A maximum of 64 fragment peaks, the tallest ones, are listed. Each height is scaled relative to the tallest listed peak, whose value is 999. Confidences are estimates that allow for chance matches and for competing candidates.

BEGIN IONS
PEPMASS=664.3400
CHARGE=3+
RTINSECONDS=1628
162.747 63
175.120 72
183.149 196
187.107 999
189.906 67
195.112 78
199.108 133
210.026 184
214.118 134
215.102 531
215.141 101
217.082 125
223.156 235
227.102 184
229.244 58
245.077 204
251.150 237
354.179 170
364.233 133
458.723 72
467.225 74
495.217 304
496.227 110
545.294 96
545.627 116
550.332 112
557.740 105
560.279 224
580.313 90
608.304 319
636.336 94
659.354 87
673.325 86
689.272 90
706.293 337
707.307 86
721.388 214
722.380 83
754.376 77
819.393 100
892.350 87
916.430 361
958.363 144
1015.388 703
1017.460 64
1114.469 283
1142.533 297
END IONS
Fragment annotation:
217.082  a2
245.077  b2
364.233  int(IHI)
458.723  y8^2
467.225  a4
495.217  b4
580.313  a5
608.304  b5
689.272  y6-17
706.293  y6
721.388  b6
819.393  y7
916.430  y8
1142.533  y10
Proposed sequence: DEIHIIKPEPINTDNDK (near certain)
PTMs: none | Monoisotopic mass: 1990.0007 Da | Precursor error: -1.3 ppm | Matched intensity: 31% | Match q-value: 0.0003 | Residues whose order the peaks leave open: D1-E2, I3-H4, P8-E9, N12-K17

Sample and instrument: BioID proximity labelling in gametocytes, streptavidin enrichment of biotinylated proteins, then LC-MS/MS proteomics. Proteins were cut into peptides with trypsin. The data were collected using HCD fragmentation.